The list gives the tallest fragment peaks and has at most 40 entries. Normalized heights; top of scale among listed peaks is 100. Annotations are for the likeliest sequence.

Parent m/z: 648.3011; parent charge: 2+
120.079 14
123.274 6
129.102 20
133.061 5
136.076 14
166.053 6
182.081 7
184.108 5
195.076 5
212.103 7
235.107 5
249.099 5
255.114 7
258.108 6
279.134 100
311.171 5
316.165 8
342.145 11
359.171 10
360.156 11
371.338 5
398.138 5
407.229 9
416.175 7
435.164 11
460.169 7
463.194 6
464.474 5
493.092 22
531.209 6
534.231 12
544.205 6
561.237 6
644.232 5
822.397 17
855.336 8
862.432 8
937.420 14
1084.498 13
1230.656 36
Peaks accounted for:
- y2, 279.134
- y7, 822.397
- y8, 937.420
- immonium F, 120.079
- immonium Y, 136.076
- y9, 1084.498
- y9-NH3 2+, 534.231
- b3-NH3, 342.145
- int. PFD, 360.156
- b3, 359.171
- y3, 407.229
- b2, 212.103
- y1, 182.081
- int. DSQE, 460.169
- int. SQEA, 416.175
- b5, 561.237
- b5-NH3, 544.205
- int. QE, 258.108
- a2, 184.108
- b2-NH3, 195.076
Best candidate: NPFDSQEAKPY
Est. probability: 99%
Chemical formula: C58H82N14O20; Monoisotopic mass: 1294.5830 Da; Precursor mass error: +3.6 ppm; Bond coverage: 7 of 10; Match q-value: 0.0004; From protein: COP9 signalosome complex subunit 2 (COPS2, P61201); Position in protein: 292-302; Protein's organism: Homo sapiens; Measured neutral mass: 1294.588 Da; Order not shown by the fragments: N1-P2, Q6-A8

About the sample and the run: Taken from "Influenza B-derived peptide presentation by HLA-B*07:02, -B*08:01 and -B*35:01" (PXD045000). In terms of species, the sample is from Homo sapiens. Recorded for this sample: strain: C1R.B*35:01; material: B-lymphoblastoid cells; genotype: transfected with HLA-B*35:01; treatment: uninfected; extract: HLA class I peptides immunopurified with W6/32 antibody; fraction: pool 4. The samples were not digested with a protease. Note that the instrument was Q Exactive.